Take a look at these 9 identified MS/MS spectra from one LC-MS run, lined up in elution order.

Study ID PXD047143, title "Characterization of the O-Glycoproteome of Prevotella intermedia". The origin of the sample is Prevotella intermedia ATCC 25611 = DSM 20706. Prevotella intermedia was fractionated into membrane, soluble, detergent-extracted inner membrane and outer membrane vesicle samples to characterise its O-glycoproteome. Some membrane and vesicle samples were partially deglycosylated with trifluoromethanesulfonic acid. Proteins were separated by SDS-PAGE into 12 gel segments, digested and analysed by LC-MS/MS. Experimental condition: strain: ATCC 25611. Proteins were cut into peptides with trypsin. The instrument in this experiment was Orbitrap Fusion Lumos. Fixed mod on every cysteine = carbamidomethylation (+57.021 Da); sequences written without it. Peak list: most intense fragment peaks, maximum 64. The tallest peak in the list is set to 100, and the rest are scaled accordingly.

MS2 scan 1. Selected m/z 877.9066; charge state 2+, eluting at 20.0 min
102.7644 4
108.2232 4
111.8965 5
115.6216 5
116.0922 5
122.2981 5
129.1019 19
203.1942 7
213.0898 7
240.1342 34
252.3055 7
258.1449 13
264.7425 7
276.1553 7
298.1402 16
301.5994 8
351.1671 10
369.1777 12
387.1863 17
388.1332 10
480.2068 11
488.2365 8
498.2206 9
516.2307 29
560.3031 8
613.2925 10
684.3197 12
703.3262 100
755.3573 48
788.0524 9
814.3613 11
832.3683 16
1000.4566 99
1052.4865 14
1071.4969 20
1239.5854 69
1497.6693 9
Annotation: 129.1019: y1-H2O | 240.1342: b2-H2O | 258.1449: b2 | 276.1553: y2 | 298.1402: internal EPA | 369.1777: b3-H2O | 387.1863: b3 | 388.1332: internal EEE | 488.2365: a4 | 498.2206: b4-H2O | 516.2307: b4 | 684.3197: b6 | 703.3262: y6 | 755.3573: b7 | 814.3613: y7-H2O | 832.3683: y7 | 1000.4566: y9 | 1052.4865: b10 | 1071.4969: y10 | 1239.5854: y12 | 1497.6693: y14
Proposed sequence: KEEEPAAPAEPSNEEK, very high, 99%
Taxon: Prevotella intermedia
Observed mass: 1753.799 Da

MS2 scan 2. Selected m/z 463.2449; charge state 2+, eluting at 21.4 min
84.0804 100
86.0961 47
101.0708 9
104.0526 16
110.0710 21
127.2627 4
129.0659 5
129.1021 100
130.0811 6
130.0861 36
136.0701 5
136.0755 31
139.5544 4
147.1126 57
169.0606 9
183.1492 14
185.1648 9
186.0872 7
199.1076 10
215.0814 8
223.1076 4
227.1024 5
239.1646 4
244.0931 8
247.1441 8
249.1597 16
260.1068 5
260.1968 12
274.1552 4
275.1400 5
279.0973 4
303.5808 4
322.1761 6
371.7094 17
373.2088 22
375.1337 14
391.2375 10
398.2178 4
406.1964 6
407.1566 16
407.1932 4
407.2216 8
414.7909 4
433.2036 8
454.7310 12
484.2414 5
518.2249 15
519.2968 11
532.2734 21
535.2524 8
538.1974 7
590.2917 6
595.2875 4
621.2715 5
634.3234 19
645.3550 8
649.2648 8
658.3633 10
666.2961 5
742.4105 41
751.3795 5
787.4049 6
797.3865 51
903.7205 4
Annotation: 84.0804: Imm-K-NH3 | 86.0961: Imm-L/I | 101.0708: Imm-Q | 104.0526: Imm-M | 129.1021: y1-H2O | 130.0861: y1-NH3 | 136.0755: Imm-Y | 147.1126: y1 | 260.1968: y2 | 274.1552: b2-H2O | 275.1400: b2-NH3 | 375.1337: internal DQM | 391.2375: y3 | 407.1566: internal YDQ | 407.1932: b3 | 454.7310: parent-NH3++ | 518.2249: b4-NH3 | 519.2968: y4 | 535.2524: b4 | 538.1974: internal YDQM | 634.3234: y5 | 649.2648: b5-NH3 | 666.2961: b5 | 797.3865: y6
Proposed sequence: KYDQMLK, very high, 99%
Observed mass: 924.475 Da

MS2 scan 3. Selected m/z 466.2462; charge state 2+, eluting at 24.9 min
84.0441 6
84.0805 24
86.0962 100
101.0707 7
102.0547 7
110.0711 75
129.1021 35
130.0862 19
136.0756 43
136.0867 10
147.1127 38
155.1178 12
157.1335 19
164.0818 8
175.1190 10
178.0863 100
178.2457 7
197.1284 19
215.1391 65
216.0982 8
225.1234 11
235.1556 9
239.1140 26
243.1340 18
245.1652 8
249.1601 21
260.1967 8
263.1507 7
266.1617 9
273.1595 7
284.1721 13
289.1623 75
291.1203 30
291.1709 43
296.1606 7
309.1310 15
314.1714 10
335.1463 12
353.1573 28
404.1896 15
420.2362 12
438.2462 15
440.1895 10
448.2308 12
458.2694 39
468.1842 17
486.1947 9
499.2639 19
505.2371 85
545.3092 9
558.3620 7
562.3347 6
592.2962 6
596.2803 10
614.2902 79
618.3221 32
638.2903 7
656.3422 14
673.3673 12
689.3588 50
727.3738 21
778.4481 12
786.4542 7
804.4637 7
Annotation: 84.0441: Imm-E-H2O | 86.0962: Imm-L/I | 102.0547: a1 | 175.1190: y1 | 215.1391: a2 | 225.1234: b2-H2O | 243.1340: b2 | 289.1623: y2 | 296.1606: b3-H2O | 314.1714: b3 | 404.1896: y3 | 505.2371: y4 | 618.3221: y5 | 689.3588: y6
Proposed sequence: ELAITDNR, very high, 99%
Observed mass: 930.478 Da

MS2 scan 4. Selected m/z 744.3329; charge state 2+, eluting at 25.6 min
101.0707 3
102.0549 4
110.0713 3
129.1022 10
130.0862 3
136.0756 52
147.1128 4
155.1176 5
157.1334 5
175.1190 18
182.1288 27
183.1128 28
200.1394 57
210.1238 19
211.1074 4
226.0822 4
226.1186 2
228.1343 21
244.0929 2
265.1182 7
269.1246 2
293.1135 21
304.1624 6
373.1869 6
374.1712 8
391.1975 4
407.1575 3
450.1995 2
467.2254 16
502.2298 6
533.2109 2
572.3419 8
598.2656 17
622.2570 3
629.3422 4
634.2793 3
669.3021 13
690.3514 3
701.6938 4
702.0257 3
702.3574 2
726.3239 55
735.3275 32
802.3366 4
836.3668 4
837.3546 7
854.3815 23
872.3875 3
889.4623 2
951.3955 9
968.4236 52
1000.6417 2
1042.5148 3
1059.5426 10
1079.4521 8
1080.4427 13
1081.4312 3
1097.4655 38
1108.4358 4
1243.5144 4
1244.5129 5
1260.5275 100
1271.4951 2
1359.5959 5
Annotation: 101.0707: a1 | 102.0549: Imm-E | 136.0756: Imm-Y | 175.1190: y1 | 200.1394: a2 | 210.1238: b2-H2O | 211.1074: b2-NH3 | 226.0822: internal EN-H2O | 228.1343: b2 | 244.0929: internal EN | 265.1182: internal YE-CO | 293.1135: internal YE | 304.1624: y2 | 373.1869: b3-H2O | 374.1712: b3-NH3 | 391.1975: b3 | 407.1575: internal YEN | 450.1995: y3-NH3 | 467.2254: y3 | 502.2298: b4-H2O | 598.2656: y4 | 622.2570: y10-NH3++ | 634.2793: b5 | 669.3021: y5 | 726.3239: y6 | 735.3275: parent-H2O++ | 802.3366: b7-NH3 | 836.3668: y7-H2O | 837.3546: y7-NH3 | 854.3815: y7 | 872.3875: b8-H2O | 951.3955: y8-NH3 | 968.4236: y8 | 1079.4521: y9-H2O | 1080.4427: y9-NH3 | 1097.4655: y9 | 1243.5144: y10-NH3 | 1244.5129: y10-NH3 M+1 | 1260.5275: y10 | 1359.5959: y11
Proposed sequence: QVYENQGAMYER, very high, 99%
Taxon: Prevotella intermedia
Observed mass: 1486.651 Da

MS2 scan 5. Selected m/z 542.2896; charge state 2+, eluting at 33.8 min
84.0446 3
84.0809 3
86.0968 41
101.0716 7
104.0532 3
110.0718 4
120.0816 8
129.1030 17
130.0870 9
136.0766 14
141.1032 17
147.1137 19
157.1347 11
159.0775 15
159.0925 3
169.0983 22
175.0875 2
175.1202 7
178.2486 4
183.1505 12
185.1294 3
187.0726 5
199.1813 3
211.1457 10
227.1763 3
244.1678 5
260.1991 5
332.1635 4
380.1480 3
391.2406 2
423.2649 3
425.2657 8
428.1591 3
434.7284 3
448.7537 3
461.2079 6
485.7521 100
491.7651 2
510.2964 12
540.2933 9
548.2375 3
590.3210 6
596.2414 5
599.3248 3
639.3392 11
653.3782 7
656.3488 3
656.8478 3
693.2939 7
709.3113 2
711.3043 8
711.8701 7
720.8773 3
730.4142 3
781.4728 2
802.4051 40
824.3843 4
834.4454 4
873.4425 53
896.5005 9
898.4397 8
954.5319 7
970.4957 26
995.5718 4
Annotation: 84.0446: Imm-E-H2O | 84.0809: Imm-K-NH3 | 86.0968: Imm-L/I | 129.1030: y1-H2O | 130.0870: y1-NH3 | 136.0766: Imm-Y | 141.1032: internal PA-CO | 147.1137: y1 | 169.0983: internal PA | 183.1505: a2 | 211.1457: b2 | 260.1991: y2 | 332.1635: internal PAY | 380.1480: internal YES | 423.2649: y3 | 461.2079: internal PAYE | 485.7521: y8++ | 510.2964: y4 | 548.2375: internal PAYES | 639.3392: y5 | 711.3043: internal PAYESY | 802.4051: y6 | 824.3843: b7 | 873.4425: y7 | 970.4957: y8
Proposed sequence: LPAYESYIK, very high, 99%
Observed mass: 1082.565 Da

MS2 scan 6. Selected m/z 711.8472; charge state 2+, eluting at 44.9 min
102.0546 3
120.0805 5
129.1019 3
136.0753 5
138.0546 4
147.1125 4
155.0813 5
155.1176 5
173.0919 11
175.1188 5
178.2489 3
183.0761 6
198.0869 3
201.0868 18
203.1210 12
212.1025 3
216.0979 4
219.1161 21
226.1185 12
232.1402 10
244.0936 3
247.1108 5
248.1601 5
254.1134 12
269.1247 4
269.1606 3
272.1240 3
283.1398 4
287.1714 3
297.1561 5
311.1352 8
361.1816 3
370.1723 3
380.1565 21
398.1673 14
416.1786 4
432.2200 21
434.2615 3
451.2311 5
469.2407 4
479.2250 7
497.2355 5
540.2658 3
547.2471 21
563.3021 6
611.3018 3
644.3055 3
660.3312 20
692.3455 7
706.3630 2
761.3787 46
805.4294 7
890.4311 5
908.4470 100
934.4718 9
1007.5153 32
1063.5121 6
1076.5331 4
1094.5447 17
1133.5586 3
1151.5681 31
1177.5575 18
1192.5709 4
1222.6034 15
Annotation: 102.0546: a1 | 120.0805: Imm-F | 173.0919: a2 | 175.1188: y1 | 183.0761: b2-H2O | 198.0869: internal AGS-H2O | 201.0868: b2 | 216.0979: internal AGS | 232.1402: y2 | 254.1134: b3-H2O | 272.1240: b3 | 311.1352: b4-H2O | 361.1816: y3 | 398.1673: b5-H2O | 416.1786: b5 | 432.2200: y4 | 497.2355: b6-H2O | 547.2471: y5 | 644.3055: b7-H2O | 660.3312: y6 | 761.3787: y7 | 890.4311: y8-H2O | 908.4470: y8 | 1007.5153: y9 | 1076.5331: y10-H2O | 1094.5447: y10 | 1133.5586: y11-H2O | 1151.5681: y11 | 1222.6034: y12
Proposed sequence: EAAGSVFTLDAEGR, very high, 99%
Observed mass: 1421.680 Da

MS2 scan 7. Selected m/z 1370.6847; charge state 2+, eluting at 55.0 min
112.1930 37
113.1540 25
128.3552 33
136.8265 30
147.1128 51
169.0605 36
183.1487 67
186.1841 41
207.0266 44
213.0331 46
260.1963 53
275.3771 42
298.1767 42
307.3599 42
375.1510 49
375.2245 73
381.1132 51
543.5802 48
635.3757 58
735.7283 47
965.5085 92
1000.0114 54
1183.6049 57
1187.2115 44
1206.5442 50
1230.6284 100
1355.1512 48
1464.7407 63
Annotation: 147.1128: y1 | 260.1963: y2 | 298.1767: internal PLS | 375.1510: b4 | 375.2245: y3 | 635.3757: y5 | 965.5085: y8 | 1183.6049: y21++ | 1230.6284: y10 | 1464.7407: y12
Proposed sequence: ESGTPLSAYSGILSFHQSGWFIDLK, high, 90%
Observed mass: 2739.355 Da

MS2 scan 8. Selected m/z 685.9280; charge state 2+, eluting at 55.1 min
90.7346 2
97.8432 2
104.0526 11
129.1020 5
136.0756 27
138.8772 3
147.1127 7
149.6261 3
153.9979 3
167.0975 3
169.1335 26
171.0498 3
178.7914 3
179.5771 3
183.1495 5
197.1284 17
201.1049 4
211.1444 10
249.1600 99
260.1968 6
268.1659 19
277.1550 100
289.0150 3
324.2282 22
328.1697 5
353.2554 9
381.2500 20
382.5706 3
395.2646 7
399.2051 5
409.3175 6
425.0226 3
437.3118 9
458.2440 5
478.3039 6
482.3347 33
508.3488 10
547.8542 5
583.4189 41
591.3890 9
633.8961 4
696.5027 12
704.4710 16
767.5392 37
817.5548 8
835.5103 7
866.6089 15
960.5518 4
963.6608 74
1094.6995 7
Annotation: 104.0526: Imm-M | 129.1020: y1-H2O | 136.0756: Imm-Y | 147.1127: y1 | 169.1335: internal PV-CO | 183.1495: internal LP-CO | 197.1284: internal PV | 211.1444: internal LP | 249.1600: a2 | 260.1968: y2 | 268.1659: internal PVA | 277.1550: b2 | 324.2282: internal LPL | 328.1697: internal MPV | 381.2500: internal PVAL | 395.2646: internal ALPL | 399.2051: internal MPVA | 437.3118: internal LPLI | 478.3039: internal PVALP | 482.3347: y9++ | 547.8542: y10++ | 583.4189: y5 | 591.3890: internal PVALPL | 696.5027: y6 | 767.5392: y7 | 866.6089: y8 | 963.6608: y9 | 1094.6995: y10
Proposed sequence: IYMPVALPLIIK, very high, 99%
Observed mass: 1369.841 Da

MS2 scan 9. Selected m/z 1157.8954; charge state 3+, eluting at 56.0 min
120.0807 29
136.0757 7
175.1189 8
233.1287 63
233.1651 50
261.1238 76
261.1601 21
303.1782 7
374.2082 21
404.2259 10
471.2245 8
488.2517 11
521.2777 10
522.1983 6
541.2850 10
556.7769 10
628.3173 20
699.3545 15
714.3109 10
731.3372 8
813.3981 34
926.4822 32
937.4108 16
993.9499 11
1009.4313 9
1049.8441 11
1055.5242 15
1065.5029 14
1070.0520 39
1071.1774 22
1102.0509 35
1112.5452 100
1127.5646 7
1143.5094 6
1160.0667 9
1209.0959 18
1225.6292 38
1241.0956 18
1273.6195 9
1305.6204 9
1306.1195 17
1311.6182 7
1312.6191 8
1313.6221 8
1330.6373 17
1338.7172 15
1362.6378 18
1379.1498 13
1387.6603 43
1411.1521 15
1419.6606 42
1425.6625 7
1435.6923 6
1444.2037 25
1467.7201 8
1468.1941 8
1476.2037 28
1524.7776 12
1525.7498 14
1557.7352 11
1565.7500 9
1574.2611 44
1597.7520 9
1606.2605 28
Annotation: 120.0807: Imm-F | 136.0757: Imm-Y | 175.1189: y1 | 233.1287: internal PY-CO | 233.1651: a2 | 261.1238: internal PY | 261.1601: b2 | 303.1782: y3 | 374.2082: internal LPY | 404.2259: y4 | 488.2517: internal PYIN | 521.2777: b4 | 541.2850: y5 | 556.7769: y11++ | 628.3173: y6 | 699.3545: y7 | 731.3372: internal PYINNE | 813.3981: y8 | 926.4822: y9 | 993.9499: b16-H2O++ | 1055.5242: y10 | 1070.0520: y20-CH4SO++ | 1071.1774: y28+++ | 1102.0509: y20++ | 1112.5452: y11 | 1209.0959: y22-CH4SO++ | 1225.6292: y12 | 1241.0956: y22++ | 1273.6195: y23-CH4SO++ | 1305.6204: y23++ | 1306.1195: y23++ M+1 | 1330.6373: y24-CH4SO++ | 1338.7172: y13 | 1362.6378: y24++ | 1387.6603: y25-CH4SO++ | 1411.1521: y25-NH3++ | 1419.6606: y25++ | 1444.2037: y26-CH4SO++ | 1476.2037: y26++ | 1524.7776: y15 | 1557.7352: y27++ | 1574.2611: y28-CH4SO++ | 1597.7520: y28-NH3++ | 1606.2605: y28++
Proposed sequence: FLPYINNEYDFRDM[+15.9949]LGELLGELNASHTGAR, very high, 99%
Observed mass: 3470.664 Da